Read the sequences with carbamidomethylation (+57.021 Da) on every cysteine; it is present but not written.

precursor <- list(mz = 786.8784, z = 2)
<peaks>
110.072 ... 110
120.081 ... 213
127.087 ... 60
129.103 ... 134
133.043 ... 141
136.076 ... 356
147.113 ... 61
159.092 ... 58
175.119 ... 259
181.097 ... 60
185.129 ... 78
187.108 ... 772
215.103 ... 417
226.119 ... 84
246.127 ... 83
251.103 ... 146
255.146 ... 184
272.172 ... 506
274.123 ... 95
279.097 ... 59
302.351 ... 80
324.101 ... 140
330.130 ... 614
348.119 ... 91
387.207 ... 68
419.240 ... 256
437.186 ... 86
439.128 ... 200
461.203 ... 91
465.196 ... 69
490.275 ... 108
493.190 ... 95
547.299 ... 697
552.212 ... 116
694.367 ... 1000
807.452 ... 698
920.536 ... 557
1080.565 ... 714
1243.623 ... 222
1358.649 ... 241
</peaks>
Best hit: DVDYCLLFGAFPR 0.99
Elemental formula: C73H105N17O20S; Error: -1.3 ppm
Annotation: immonium F at 120.081 | immonium C(cam) at 133.043 | immonium Y at 136.076 | y(1) at 175.119 | a(2) at 187.108 | b(2) at 215.103 | internal CL-CO at 246.127 | internal DY-CO at 251.103 | y(2)-NH3 at 255.146 | y(2) at 272.172 | internal CL at 274.123 | internal DY at 279.097 | internal YC at 324.101 | b(3) at 330.130 | internal CLL at 387.207 | y(3) at 419.240 | internal YCL at 437.186 | internal DYC at 439.128 | a(4) at 465.196 | y(4) at 490.275 | b(4) at 493.190 | y(5) at 547.299 | internal DYCL at 552.212 | y(6) at 694.367 | y(7) at 807.452 | y(8) at 920.536 | y(9) at 1080.565 | y(10) at 1243.623 | y(11) at 1358.649

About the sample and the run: Biological source: Giardia duodenalis assemblage B. Conditions of this sample: strain: WBC6; material: trophozoites; genotype: wild type (untransfected); medium: modified TYI-S-33. Digested with trypsin. How were the spectra acquired? On Q Exactive HF, using HCD.